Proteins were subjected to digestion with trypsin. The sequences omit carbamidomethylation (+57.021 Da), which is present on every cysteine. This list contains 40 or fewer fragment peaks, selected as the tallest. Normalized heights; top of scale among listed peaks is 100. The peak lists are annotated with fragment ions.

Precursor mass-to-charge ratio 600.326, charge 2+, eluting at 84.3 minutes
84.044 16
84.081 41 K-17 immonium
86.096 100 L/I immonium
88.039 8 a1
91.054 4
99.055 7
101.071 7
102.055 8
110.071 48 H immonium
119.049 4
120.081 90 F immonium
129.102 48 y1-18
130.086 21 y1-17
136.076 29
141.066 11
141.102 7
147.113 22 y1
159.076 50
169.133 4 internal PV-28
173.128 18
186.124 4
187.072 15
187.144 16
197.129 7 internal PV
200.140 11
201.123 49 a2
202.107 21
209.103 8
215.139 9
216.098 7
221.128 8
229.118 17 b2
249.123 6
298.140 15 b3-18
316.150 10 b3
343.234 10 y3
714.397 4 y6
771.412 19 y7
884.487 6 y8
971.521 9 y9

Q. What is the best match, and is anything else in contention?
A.
* DLSLGFSHPVK, near certain, 99%